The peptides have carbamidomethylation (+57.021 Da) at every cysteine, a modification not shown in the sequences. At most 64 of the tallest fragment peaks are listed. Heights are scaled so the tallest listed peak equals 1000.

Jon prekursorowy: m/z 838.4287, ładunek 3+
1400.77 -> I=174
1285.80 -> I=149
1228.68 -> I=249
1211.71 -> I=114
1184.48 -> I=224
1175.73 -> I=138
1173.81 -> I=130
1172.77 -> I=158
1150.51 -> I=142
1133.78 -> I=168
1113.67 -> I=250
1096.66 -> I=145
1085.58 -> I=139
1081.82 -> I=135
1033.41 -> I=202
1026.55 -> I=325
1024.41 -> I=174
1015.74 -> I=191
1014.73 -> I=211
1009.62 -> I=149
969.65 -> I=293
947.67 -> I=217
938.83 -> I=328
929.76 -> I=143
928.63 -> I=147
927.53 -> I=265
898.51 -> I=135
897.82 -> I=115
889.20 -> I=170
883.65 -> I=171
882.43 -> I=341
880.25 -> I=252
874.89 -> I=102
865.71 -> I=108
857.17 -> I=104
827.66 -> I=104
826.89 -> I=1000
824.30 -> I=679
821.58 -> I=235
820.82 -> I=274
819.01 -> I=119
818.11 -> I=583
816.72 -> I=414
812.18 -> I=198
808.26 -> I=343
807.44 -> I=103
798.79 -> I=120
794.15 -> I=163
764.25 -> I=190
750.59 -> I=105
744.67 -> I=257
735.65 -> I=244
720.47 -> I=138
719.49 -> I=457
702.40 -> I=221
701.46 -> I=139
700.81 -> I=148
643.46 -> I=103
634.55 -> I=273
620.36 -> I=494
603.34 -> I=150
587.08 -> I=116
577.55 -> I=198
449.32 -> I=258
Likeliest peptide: LTFFRVYSGTLDSGSYVK(carb)NSTK
Probability: 0.90
PTMs: carbamylation on K18
Chemical formula: C113H173N29O36
Calculated mass: 2512.2598 Da
Precursor mass error: +1.8 ppm
Share of listed intensity explained: 54%
Cleavages seen: 14 of 21
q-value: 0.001
Precursor neutral mass: 2512.264 Da
Ion assignments:
* 449.32 = y4
* 587.08 = b10(2+)
* 603.34 = y5-17
* 620.36 = y5
* 634.55 = b11-18(2+)
* 643.46 = b11(2+)
* 700.81 = b12(2+)
* 719.49 = y6
* 720.47 = y6 M+1
* 735.65 = b13-18(2+)
* 744.67 = b13(2+)
* 750.59 = y14(2+)
* 794.15 = y15(2+)
* 816.72 = b15(2+)
* 882.43 = y7
* 889.20 = b16-18(2+)
* 927.53 = b7
* 928.63 = b7 M+1
* 938.83 = b17-18(2+)
* 947.67 = b17(2+)
* 969.65 = y8
* 1009.62 = y9-17
* 1014.73 = b8
* 1026.55 = y9
* 1033.41 = b18(2+)
* 1096.66 = y10-17
* 1113.67 = y10
* 1133.78 = b20(2+)
* 1150.51 = y20(2+)
* 1172.77 = b10
* 1173.81 = b10 M+1
* 1184.48 = b21(2+)
* 1228.68 = y11
* 1285.80 = b11
* 1400.77 = b12

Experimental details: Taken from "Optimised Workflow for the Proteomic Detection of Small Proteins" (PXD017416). The sample was taken from Bacillus subtilis subsp. subtilis str. 168. The sample: strain: 168 trp+; material: cells; extract: Lys-C digest; method: LTQ Orbitrap Elite, CID. Fragmentation = CID. Fragments were measured at unit resolution, so match them within 0.5 m/z.